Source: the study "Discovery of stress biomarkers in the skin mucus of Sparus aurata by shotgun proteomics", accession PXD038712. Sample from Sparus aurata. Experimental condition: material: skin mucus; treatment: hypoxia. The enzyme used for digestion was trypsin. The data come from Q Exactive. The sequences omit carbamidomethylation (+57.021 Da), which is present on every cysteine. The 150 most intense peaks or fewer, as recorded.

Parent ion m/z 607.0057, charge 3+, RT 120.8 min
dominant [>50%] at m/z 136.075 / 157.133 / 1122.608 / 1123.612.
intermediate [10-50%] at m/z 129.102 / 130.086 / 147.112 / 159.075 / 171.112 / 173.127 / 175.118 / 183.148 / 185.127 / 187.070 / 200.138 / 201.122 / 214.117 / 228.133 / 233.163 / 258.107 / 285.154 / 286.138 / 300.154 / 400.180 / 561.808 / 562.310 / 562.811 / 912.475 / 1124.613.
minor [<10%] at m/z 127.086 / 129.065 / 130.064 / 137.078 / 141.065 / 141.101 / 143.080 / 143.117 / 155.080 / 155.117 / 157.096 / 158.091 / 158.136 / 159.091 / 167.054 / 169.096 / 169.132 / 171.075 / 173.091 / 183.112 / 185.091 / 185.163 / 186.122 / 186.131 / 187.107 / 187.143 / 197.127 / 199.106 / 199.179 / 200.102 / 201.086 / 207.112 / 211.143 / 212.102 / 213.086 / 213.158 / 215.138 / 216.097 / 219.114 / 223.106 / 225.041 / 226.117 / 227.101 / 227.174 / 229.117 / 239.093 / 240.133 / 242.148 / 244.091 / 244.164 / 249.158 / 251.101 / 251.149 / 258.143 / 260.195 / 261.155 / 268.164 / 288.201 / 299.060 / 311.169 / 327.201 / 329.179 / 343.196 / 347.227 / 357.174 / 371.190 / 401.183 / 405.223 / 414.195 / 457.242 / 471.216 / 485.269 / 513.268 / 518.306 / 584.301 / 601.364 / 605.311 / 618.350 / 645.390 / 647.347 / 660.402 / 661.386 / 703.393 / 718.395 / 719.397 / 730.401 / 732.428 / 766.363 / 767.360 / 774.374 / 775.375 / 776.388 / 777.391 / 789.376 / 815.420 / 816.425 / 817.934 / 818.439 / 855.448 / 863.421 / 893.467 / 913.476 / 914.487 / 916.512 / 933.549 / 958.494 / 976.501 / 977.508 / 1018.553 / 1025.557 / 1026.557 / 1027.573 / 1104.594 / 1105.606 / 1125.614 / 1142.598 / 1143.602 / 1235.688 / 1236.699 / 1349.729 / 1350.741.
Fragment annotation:
m/z 129.10: y1-H2O
m/z 130.09: y1-NH3
m/z 147.11: y1
m/z 157.13: a2
m/z 158.14: a2 isotope
m/z 185.13: b2
m/z 186.13: b2 isotope
m/z 258.11: int. ADA
m/z 260.20: y2
m/z 268.16: int. PLG
m/z 285.15: int. AVN
m/z 286.14: int. DAV
m/z 300.15: b3
m/z 327.20: int. VNI
m/z 343.20: a4
m/z 347.23: y3
m/z 357.17: int. ADAV
m/z 371.19: b4
m/z 400.18: int. DAVN
m/z 401.18: int. DAVN isotope
m/z 405.22: int. PLGH
m/z 518.31: int. PLGHL
m/z 561.81: y10++
m/z 562.31: y10++ isotope
m/z 562.81: y10++ 2nd isotope
m/z 584.30: b6
m/z 605.31: y5
m/z 618.35: y11++
m/z 647.35: int. PLGHLE
m/z 718.40: y6
m/z 719.40: y6 isotope
m/z 817.93: y15++
m/z 818.44: y15++ isotope
m/z 855.45: y7
m/z 912.48: y8
m/z 913.48: y8 isotope
m/z 1025.56: y9
m/z 1026.56: y9 isotope
m/z 1104.59: y10-H2O
m/z 1105.61: y10-H2O isotope
m/z 1122.61: y10
m/z 1123.61: y10 isotope
m/z 1124.61: y10 2nd isotope
m/z 1125.61: y10 3rd isotope
m/z 1235.69: y11
m/z 1236.70: y11 isotope
m/z 1349.73: y12
m/z 1350.74: y12 isotope
Top candidate: IADAVNIPLGHLEESLK [firm]
Monoisotopic mass: 1817.9887 Da; Error: +3.6 ppm; Protein match: Thiosulfate:glutathione sulfurtransferase-like (si:ch211-161h7.8, A0A671W8U0)